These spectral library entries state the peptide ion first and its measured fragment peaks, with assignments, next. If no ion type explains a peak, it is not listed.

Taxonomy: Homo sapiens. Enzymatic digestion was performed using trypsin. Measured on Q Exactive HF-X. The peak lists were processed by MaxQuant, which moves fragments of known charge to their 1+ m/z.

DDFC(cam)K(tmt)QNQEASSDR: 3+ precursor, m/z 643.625
101.071 131 immonium Q
102.055 35 immonium E
120.081 999 immonium F
133.043 185 immonium C(cam)
158.093 67 y1-NH3
159.076 49 int(AS)
175.119 564 y1
203.066 135 a2
230.170 663 whole tag
231.061 199 b2
243.109 52 int(QN)
273.119 50 y2-NH3
360.119 32 b3-H2O
360.151 45 y3-NH3
377.178 93 y3
378.129 68 b3
447.183 46 y4-NH3
464.209 240 y4
486.324 76 int(K(tmt)Q)
518.297 169 int(C(cam)K(tmt))
535.247 569 y5
646.281 87 y6-H2O
646.354 82 int(C(cam)K(tmt)Q)
664.290 429 y6
665.363 36 int(FC(cam)K(tmt))
774.337 32 y7-H2O
775.321 146 y7-NH3
792.348 241 y7
895.419 82 b5
906.391 202 y8
1017.424 86 y9-NH3
1023.478 49 b6
1034.449 96 y9
1374.682 72 y10-NH3
1391.705 111 y10
1534.715 75 y11-NH3
1551.737 92 y11
How sure: near certain, 99%

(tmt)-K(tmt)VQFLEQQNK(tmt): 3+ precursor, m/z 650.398
102.055 79 immonium E
120.081 171 immonium F
230.170 999 whole tag
376.276 451 y1
490.319 208 y2
559.433 115 a1
587.428 163 b1
618.378 134 y3
729.411 99 y4-NH3
746.437 119 y4
786.560 121 a3
814.555 528 b3
875.479 119 y5
933.630 346 a4
961.624 434 b4
1046.715 135 a5
1074.709 269 b5
1203.753 326 b6
1331.810 116 b7
How sure: near certain, 99%

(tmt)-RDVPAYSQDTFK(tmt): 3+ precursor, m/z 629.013
101.071 177 immonium Q
120.081 169 immonium F
136.076 847 immonium Y
169.097 97 int(PA)
216.098 128 int(SQ)
230.170 818 whole tag
244.093 66 int(QD)
331.125 55 int(SQD)
376.276 988 y1
386.272 85 b1
466.263 287 b6^2
484.272 184 b2-NH3
501.298 994 b2
523.344 712 y2
572.373 136 a3
583.340 372 b3-NH3
600.366 295 b3
624.392 873 y3
697.418 354 b4
739.419 629 y4
740.462 610 a5
751.430 288 b5-NH3
768.456 925 b5
849.469 84 y5-H2O
850.450 210 y5-NH3
867.478 167 y5
903.524 999 a6
914.495 54 b6-NH3
931.520 81 b6
954.510 123 y6
990.557 402 a7
1000.540 215 b7-H2O
1018.551 333 b7
1118.613 183 a8
1128.599 82 b8-H2O
1146.610 175 b8
1261.637 824 b9
How sure: near certain, 99%

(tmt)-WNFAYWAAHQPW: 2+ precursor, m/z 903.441
101.071 23 immonium Q
110.071 999 immonium H
120.081 16 immonium F
136.076 96 immonium Y
159.092 381 immonium W
181.108 66 int(AH-CO)
187.086 31 y1-H2O
205.097 127 y1
209.103 106 int(AH)
230.170 157 whole tag
238.130 14 int(HQ-CO)
258.124 29 int(WA)
266.125 243 int(HQ)
280.140 33 int(AAH)
302.150 314 y2
329.160 15 int(WAA)
333.155 14 int(NFA)
337.162 83 int(AHQ)
350.149 27 int(YW)
388.254 37 a1
408.198 24 int(AAHQ)
412.197 116 y3-H2O
416.249 97 b1
421.185 18 int(AYW)
502.297 16 a2
530.292 120 b2
649.366 81 a3
677.360 202 b3
720.402 41 a4
748.397 482 b4
883.466 89 a5
911.461 729 b5
1069.545 106 a6
1097.540 301 b6
1140.582 25 a7
1168.577 423 b7
1211.618 26 a8
1239.613 356 b8
1348.683 12 a9
1376.676 35 b9
How sure: near certain, 99%

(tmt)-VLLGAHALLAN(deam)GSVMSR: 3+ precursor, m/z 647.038
104.053 39 immonium M
110.071 999 immonium H
158.093 31 y1-NH3
175.119 156 y1
181.108 27 int(AH-CO)
209.103 53 int(AH)
230.170 280 whole tag
245.125 29 y2-NH3
301.244 23 a1
329.239 62 b1
376.165 21 y3-NH3
442.323 75 b2
555.408 55 b3
612.429 233 b4
636.314 373 y6
655.471 89 a5
683.466 790 b5
724.429 23 b13^2
734.316 26 y7-NH3
751.341 221 y7
773.963 23 b14^2
792.530 250 a6
802.516 33 b6-H2O
820.525 906 b6
822.377 260 y8
863.568 53 a7
891.562 478 b7
935.460 130 y9
1004.645 90 b8
1048.546 101 y10
1119.582 64 y11
How sure: near certain, 99%